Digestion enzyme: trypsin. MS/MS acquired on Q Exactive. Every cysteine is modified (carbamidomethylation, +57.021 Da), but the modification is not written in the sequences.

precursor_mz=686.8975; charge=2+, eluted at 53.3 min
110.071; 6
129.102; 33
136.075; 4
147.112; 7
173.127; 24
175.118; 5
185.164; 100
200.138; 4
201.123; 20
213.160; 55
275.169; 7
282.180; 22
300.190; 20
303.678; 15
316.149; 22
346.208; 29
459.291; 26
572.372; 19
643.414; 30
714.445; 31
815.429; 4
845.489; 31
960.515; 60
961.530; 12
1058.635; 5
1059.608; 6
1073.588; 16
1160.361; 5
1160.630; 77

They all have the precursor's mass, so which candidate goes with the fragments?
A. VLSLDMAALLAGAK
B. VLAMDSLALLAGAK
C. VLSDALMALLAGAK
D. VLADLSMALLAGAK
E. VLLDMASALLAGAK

Select A (VLSLDMAALLAGAK).

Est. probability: 0.99
Peak annotations: y1 147.11 | y3 275.17 | y4 346.21 | y5 459.29 | y6 572.37 | y7 643.41 | y8 714.45 | y9 845.49 | y10 960.52 | y11 1073.59 | y12 1160.63 | b2 213.16 | b3 300.19 | y1-H2O 129.10 | y2-H2O 200.14 | y2-NH3 201.12 | b3-H2O 282.18 | a2 185.16 | int(SLD) 316.15